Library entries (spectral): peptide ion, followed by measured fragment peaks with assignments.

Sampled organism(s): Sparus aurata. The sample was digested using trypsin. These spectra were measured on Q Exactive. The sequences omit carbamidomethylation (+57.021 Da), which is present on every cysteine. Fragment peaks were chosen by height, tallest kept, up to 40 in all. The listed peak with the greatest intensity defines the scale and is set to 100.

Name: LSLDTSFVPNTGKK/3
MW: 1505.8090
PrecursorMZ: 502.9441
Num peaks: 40
110.071 13
120.081 100 immonium F
129.102 34 y1-H2O
130.086 8 y1-NH3
136.075 11
143.118 8
147.112 16 y1
155.117 7
173.128 50 a2
175.118 18
183.112 7 b2-H2O
191.117 10
201.123 46 b2
207.112 13 internal SF-CO
217.081 9 internal DT
219.112 11
229.118 8 internal LD
235.107 9 internal SF
306.144 8
322.689 15 y6++
330.180 14
332.192 15
361.197 11
403.229 21
433.276 8 y4
460.265 12
474.266 36
498.266 9 internal PNTGK
547.319 8 y5
587.349 41
588.316 12
589.326 13
644.370 83 y6
658.386 45
743.439 13 y7
759.432 8
805.454 37
890.507 8 y8
892.486 28
977.539 8 y9
Est. probability: 99%

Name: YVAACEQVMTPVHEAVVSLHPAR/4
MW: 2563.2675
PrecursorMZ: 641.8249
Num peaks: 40
183.112 14
183.148 45
185.164 12
187.143 12
200.138 24
201.122 24
211.143 25
228.133 11
235.143 61 a2
244.164 20
263.137 24 b2
280.164 15 internal TPV-H2O
298.174 14 internal TPV
343.207 20 y3
435.748 41
480.264 11 y4
527.754 17
573.321 24
608.329 12 y11++
621.788 11
637.538 11
637.786 20
638.036 23
680.380 16 y6
689.354 19
703.299 11
706.389 23 y13++
756.913 13 y14++
776.390 15
779.449 13 y7
797.392 13 b22+++
822.434 12 y15++
822.934 14 y15++ 13C
854.421 11
854.920 14
870.488 100
871.968 15 y16++
949.553 13 y9
1054.505 26
1078.595 12 y10
Est. probability: 99%